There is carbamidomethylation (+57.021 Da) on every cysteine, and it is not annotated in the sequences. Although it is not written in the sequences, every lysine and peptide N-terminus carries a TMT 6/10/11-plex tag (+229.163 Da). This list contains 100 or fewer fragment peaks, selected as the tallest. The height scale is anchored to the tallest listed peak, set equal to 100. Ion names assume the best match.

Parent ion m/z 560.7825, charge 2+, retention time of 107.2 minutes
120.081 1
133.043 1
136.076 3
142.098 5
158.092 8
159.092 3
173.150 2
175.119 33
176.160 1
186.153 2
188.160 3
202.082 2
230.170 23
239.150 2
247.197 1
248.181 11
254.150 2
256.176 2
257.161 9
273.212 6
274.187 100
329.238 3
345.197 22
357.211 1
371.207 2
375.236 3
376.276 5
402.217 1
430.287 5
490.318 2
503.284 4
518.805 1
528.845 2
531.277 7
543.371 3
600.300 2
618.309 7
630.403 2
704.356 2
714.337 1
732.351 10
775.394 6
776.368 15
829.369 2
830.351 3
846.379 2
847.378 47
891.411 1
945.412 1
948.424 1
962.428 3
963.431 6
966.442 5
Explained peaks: y1 = 175.119; y2 = 274.187; y6 = 776.368; b1 = 345.197; b2 = 531.277; b3 = 618.309; b4 = 732.351; b5 = 847.378; y1-NH3 = 158.092; y2-H2O = 256.176; y2-NH3 = 257.161; y3-H2O = 371.207; b3-H2O = 600.300; b4-H2O = 714.337; b5-H2O = 829.369; b5-NH3 = 830.351; a2 = 503.284; a4 = 704.356; SN internal = 202.082; immonium W = 159.092; tag ion = 230.170
Peptide matches:
1) DWSNDVR | firm, 99%
Formula: C45[13C]4H74N13[15N]O16; Theoretical neutral mass: 1119.5512 Da; Mass error: -0.7 ppm; Species: Homo sapiens; Measured neutral mass: 1119.550 Da; Order not fixed by the main ion series: none

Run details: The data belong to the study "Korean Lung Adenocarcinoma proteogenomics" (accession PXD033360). The analysed material came from Homo sapiens. Peptides were generated by digestion with trypsin. The instrument in this experiment was Q Exactive; ions were fragmented by HCD.